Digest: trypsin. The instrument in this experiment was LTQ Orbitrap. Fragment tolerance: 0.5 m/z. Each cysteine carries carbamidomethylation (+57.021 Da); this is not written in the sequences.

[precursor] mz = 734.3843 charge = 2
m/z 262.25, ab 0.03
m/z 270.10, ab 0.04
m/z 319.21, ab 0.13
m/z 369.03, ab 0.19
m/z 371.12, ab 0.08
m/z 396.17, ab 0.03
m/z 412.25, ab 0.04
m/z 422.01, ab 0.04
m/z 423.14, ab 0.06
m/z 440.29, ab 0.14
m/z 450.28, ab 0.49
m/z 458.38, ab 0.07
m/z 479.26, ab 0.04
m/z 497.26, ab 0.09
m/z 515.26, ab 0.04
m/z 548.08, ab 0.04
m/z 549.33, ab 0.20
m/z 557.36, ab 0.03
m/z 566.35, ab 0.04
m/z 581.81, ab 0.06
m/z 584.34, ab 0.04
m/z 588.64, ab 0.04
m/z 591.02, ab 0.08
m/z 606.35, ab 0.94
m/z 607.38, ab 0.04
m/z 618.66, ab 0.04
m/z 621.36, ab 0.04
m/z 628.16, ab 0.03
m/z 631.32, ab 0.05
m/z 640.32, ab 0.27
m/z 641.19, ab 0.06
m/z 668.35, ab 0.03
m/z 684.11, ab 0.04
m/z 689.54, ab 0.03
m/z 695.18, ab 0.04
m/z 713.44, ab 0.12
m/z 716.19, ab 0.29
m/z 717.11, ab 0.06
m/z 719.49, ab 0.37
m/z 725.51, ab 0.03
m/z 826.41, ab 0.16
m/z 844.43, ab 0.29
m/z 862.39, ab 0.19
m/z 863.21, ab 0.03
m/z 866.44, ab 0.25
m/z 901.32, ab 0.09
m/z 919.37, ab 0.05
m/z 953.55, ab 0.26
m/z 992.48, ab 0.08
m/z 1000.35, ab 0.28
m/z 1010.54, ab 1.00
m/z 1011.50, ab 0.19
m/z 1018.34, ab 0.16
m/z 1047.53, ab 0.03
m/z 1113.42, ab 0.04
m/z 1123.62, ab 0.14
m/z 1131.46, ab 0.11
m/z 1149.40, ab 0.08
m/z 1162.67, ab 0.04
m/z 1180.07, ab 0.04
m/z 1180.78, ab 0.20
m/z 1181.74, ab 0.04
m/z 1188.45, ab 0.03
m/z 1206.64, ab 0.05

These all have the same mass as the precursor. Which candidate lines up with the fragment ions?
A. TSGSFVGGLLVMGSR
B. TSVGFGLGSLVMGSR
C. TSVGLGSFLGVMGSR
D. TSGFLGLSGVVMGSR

The answer is C. The matched b and y ions number 10 for A, 14 for B, 21 for C and 10 for D.

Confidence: 0.99
Peak assignments: 262.25: y2 | 270.10: b3-H2O | 319.21: y3 | 440.29: b5-H2O | 450.28: y4 | 458.38: b5 | 497.26: b6-H2O | 515.26: b6 | 549.33: y5 | 584.34: b7-H2O | 591.02: y12++ | 606.35: y6 | 607.38: y6 isotope | 640.32: y13++ | 719.49: y7 | 725.51: parent-H2O++ | 844.43: b9-H2O | 862.39: b9 | 863.21: b9 isotope | 866.44: y8 | 919.37: b10 | 953.55: y9 | 992.48: y10-H2O | 1010.54: y10 | 1011.50: y10 isotope | 1123.62: y11 | 1162.67: y12-H2O | 1180.78: y12 | 1181.74: y12 isotope | 1206.64: b13